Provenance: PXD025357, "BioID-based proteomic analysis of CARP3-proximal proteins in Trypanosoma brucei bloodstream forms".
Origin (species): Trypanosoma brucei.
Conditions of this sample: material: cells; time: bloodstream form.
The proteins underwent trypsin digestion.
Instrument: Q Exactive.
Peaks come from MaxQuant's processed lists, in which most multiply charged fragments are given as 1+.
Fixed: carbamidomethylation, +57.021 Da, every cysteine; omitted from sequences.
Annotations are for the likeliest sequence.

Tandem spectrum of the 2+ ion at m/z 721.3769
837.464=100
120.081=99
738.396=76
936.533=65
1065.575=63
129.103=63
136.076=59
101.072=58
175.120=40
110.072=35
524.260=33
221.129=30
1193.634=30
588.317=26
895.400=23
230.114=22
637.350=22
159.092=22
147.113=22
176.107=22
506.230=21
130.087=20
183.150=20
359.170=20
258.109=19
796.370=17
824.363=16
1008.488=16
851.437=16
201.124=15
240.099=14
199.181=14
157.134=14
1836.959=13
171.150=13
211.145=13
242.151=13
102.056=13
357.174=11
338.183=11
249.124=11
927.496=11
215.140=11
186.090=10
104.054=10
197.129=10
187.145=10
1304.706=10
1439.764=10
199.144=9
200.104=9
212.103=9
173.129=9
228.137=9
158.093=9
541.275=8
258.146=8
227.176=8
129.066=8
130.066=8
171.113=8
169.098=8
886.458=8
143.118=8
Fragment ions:
101.072  imm. Q
102.056  imm. E
120.081  imm. F
136.076  imm. Y
158.093  y1-NH3
159.092  imm. W
171.150  internal VV-CO
173.129  internal VT-CO
175.120  y1
187.145  internal TL-CO
197.129  internal TL-H2O
199.144  internal VV
201.124  internal VT
212.103  internal TQ-H2O
215.140  internal TL
221.129  a2
230.114  internal TQ
240.099  internal QE-H2O
249.124  b2
258.109  internal QE
338.183  y2
359.170  b3-H2O
506.230  b4
524.260  y3
588.317  y9-H2O(2+)
637.350  y4
738.396  y5
837.464  y6
936.533  y7
1065.575  y8
1193.634  y9
Peptide candidates:
1. FTQEVVTLWYR (secure, 99%)
PTMs: none; Elemental formula: C69H100N16O18; Precursor error: -0.6 ppm; Intensity explained: 66%; Backbone bonds with an ion: 9 of 10; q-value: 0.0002; Organism: Trypanosoma brucei; Measured neutral mass: 1440.739 Da; Residues the ladder does not order: F1-T2